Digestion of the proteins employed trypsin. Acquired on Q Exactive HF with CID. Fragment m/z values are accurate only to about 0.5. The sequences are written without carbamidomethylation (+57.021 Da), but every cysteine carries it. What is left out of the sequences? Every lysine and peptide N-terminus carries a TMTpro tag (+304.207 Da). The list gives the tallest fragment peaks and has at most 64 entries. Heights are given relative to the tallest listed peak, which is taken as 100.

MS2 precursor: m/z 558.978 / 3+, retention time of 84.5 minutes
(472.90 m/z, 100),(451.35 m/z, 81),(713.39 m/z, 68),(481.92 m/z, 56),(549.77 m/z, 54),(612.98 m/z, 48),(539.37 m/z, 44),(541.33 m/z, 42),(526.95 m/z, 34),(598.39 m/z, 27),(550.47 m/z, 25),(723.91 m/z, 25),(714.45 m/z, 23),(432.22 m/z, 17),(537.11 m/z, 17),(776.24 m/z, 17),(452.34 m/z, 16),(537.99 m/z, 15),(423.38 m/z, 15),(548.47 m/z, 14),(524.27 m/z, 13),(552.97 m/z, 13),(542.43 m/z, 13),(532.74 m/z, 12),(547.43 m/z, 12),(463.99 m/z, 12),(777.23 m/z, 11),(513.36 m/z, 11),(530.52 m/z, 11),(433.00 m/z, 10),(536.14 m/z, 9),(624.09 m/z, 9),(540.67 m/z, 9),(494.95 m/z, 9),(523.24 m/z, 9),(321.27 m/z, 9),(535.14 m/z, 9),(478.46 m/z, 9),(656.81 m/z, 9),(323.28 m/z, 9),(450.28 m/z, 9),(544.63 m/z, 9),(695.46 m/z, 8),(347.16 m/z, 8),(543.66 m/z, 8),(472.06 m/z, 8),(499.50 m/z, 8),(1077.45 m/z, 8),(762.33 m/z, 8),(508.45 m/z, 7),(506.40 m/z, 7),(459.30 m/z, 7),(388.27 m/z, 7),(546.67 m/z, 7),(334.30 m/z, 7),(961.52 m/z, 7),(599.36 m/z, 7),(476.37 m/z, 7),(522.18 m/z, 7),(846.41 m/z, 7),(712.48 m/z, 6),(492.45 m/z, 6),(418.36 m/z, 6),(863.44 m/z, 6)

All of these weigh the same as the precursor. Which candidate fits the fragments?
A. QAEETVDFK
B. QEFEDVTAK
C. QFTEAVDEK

Choice A (QAEETVDFK).

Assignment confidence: confident
Peaks accounted for:
b5-H2O^2+ 423.38
b5^2+ 432.22
y1 451.35
y1 isotope 452.34
b6-H2O^2+ 472.90
a2 476.37
b6^2+ 481.92
b7^2+ 539.37
y2 598.39
y2 isotope 599.36
b8^2+ 612.98
y3-H2O 695.46
y3 713.39
y3 isotope 714.45
b4 762.33
b5-NH3 846.41
b5 863.44
b7 1077.45